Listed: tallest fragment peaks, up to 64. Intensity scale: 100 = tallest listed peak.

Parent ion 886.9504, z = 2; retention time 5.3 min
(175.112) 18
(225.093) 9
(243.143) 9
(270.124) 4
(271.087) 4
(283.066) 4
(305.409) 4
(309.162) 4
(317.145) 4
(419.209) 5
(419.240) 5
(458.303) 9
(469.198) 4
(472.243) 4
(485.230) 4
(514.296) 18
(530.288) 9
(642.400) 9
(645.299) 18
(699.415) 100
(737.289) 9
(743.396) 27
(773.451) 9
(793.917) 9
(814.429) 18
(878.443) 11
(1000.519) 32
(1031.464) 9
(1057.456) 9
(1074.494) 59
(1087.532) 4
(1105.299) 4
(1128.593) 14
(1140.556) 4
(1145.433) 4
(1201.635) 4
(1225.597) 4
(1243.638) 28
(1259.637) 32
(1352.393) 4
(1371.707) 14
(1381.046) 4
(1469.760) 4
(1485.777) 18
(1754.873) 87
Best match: WTNKDKDADGKPLER (confidence 0.99)
Modified residues: none; Monoisotopic mass: 1771.8853 Da; Precursor error: +0.5 ppm; Share of listed intensity explained: 60%; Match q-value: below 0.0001; Neutral mass: 1771.886 Da
Labelled peaks:
270.12 b2-H2O+
514.30 y4+
642.40 y5+
645.30 b5+
699.42 y6+
743.40 y13++
793.92 y14++
814.43 y7+
878.44 p-NH3++
1000.52 y9+
1057.46 b9-NH3+
1074.49 b9+
1128.59 y10+
1225.60 y11-H2O+
1243.64 y11+
1371.71 y12+
1469.76 b13+
1485.78 y13+

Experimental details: Protease for the digest: trypsin. Instrument used: TripleTOF 6600+.